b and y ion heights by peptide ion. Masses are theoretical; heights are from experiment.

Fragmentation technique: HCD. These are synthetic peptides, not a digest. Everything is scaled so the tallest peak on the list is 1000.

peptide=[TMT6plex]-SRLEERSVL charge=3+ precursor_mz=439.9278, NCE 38
132.102 = 1000 <y1>
231.170 = 133 <y2>
237.155 = 800 <b2++>
237.655 = 67 <y4++>
293.697 = 67 <b3++>
317.202 = 267 <b1>
358.219 = 667 <b4++>
422.740 = 733 <b5++>
423.240 = 267 <y7++>
474.303 = 333 <y4>
500.790 = 200 <b6++>
501.291 = 200 <y8++>
603.346 = 733 <y5>
732.389 = 667 <y6>
844.473 = 67 <b5>
845.473 = 400 <y7>

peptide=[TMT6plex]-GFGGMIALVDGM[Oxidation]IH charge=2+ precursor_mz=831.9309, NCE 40
156.077 = 1000 <y1>
269.161 = 150 <y2>
287.192 = 70 <b1>
434.260 = 50 <b2>
473.218 = 20 <y4>
491.282 = 40 <b3>
548.303 = 140 <b4>
679.344 = 460 <b5>
792.428 = 290 <b6>
863.465 = 460 <b7>
976.549 = 170 <b8>
1075.617 = 40 <b9>
1190.644 = 60 <b10>
1247.666 = 50 <b11>

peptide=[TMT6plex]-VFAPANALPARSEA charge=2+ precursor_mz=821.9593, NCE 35
329.239 = 1000 <b1>
462.231 = 30 <y4>
476.307 = 860 <b2>
547.344 = 830 <b3>
630.321 = 310 <y6>
644.397 = 20 <b4>
669.398 = 150 <b11++>
712.914 = 30 <b12++>
715.434 = 110 <b5>
743.405 = 100 <y7>
777.435 = 190 <b13++>
814.442 = 110 <y8>
829.477 = 180 <b6>
900.514 = 310 <b7>
928.485 = 80 <y9>
999.522 = 70 <y10>
1013.598 = 270 <b8>
1096.575 = 850 <y11>
1167.612 = 360 <y12>
1314.680 = 570 <y13>

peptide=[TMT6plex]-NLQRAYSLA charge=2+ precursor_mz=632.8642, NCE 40
203.139 = 320 <y2>
290.171 = 40 <y3>
344.213 = 1000 <b1>
371.232 = 790 <b4++>
406.751 = 220 <b5++>
457.297 = 980 <b2>
488.282 = 240 <b6++>
531.798 = 480 <b7++>
585.356 = 660 <b3>
588.340 = 150 <b8++>
680.373 = 100 <y6>
741.457 = 30 <b4>
808.431 = 110 <y7>
812.494 = 30 <b5>
921.515 = 140 <y8>
975.557 = 40 <b6>
1062.589 = 50 <b7>

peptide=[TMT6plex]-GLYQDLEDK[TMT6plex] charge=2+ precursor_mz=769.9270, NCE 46
287.192 = 1000 <b1>
376.276 = 550 <y1>
400.276 = 630 <b2>
491.303 = 140 <y2>
563.339 = 250 <b3>
620.345 = 80 <y3>
691.398 = 120 <b4>
733.429 = 90 <y4>
806.425 = 440 <b5>
848.456 = 30 <y5>
919.509 = 30 <b6>
1048.551 = 20 <b7>
1163.578 = 20 <b8>

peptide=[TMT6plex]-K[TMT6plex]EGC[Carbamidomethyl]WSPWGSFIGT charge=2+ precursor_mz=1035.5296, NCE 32
177.087 = 20 <y2>
290.171 = 40 <y3>
587.428 = 100 <b1>
652.347 = 70 <b7++>
716.471 = 100 <b2>
745.387 = 330 <b8++>
773.492 = 50 <b3>
773.897 = 470 <b9++>
817.414 = 1000 <b10++>
864.425 = 140 <y8>
890.948 = 670 <b11++>
933.523 = 170 <b4>
947.490 = 330 <b12++>
951.457 = 20 <y9>
976.000 = 160 <b13++>
1119.602 = 120 <b5>
1206.634 = 300 <b6>
1489.766 = 20 <b8>
1546.788 = 20 <b9>
1633.820 = 10 <b10>

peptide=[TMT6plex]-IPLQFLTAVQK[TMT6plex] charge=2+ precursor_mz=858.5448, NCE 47
343.254 = 1000 <b1>
376.276 = 410 <y1>
440.307 = 80 <b2>
504.334 = 270 <y2>
553.391 = 80 <b3>
603.403 = 130 <y3>
674.440 = 90 <y4>
681.450 = 100 <b4>
775.488 = 90 <y5>
828.518 = 40 <b5>
888.572 = 30 <y6>
941.602 = 20 <b6>
1035.640 = 20 <y7>